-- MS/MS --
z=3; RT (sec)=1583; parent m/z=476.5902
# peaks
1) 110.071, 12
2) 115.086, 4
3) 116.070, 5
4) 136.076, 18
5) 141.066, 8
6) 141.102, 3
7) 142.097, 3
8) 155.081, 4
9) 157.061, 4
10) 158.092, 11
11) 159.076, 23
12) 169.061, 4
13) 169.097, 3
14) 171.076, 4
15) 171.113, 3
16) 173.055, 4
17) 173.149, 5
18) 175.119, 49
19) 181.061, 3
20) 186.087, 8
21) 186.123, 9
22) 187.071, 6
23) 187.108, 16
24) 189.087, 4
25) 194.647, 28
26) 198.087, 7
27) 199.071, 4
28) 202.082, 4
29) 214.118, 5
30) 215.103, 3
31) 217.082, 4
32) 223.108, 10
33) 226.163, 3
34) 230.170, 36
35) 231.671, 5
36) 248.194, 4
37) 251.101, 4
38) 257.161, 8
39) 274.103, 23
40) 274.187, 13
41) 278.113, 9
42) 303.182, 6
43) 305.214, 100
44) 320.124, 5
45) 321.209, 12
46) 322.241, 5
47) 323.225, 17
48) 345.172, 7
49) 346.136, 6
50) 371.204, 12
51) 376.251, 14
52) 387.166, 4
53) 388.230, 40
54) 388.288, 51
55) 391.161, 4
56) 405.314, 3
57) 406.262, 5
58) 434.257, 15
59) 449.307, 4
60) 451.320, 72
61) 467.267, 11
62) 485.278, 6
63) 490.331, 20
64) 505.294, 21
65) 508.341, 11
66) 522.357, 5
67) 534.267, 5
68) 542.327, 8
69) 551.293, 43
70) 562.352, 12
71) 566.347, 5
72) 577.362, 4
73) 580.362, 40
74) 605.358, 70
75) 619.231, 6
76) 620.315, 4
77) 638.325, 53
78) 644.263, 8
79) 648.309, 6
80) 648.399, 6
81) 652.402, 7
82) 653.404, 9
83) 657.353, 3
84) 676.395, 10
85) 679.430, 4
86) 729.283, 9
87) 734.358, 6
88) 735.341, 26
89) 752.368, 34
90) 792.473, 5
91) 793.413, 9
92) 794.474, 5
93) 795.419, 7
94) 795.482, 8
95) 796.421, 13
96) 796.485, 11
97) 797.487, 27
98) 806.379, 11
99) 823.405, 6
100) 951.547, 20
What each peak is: 175.119 y1 | 274.187 y2 | 388.230 y3 | 551.293 y4 | 638.325 y5 | 752.368 y6 | 823.405 y7 | 490.331 b2 | 605.358 b3 | 303.182 b3++ | 676.395 b4 | 158.092 y1-NH3 | 257.161 y2-NH3 | 371.204 y3-NH3 | 534.267 y4-NH3 | 620.315 y5-H2O | 734.358 y6-H2O | 735.341 y6-NH3 | 806.379 y7-NH3 | 405.314 a1 | 577.362 a3 | 648.399 a4 | 136.076 immonium Y | 305.214 tag ion
Top hit: K[+304.2071]GDANSYNVR
ID confidence: probable, 90%
Alternative assignments: [+304.2071]-KGDANSYNVR, outside chance, 10%
The doubt is over which residue is modified.
Calculated mass: 1426.7489 Da; Mass error: -0.1 ppm; Matched intensity: 42%; Bond coverage: 8 of 9; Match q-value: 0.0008; Source protein: Ephrin type-A receptor 2 (Epha2, Q03145); Stretches of unproven order: K1-G2

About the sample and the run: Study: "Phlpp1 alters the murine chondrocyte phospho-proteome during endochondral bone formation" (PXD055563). Derived from Mus musculus. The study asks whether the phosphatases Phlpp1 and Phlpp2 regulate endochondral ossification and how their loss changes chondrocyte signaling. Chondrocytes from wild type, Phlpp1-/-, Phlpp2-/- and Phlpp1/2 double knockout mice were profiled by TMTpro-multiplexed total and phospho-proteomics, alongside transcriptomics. Sample conditions: material: chondrocytes; extract: total protein (unenriched); fraction: 04. Digestion enzyme: trypsin. Instrument of acquisition: Orbitrap Fusion Lumos.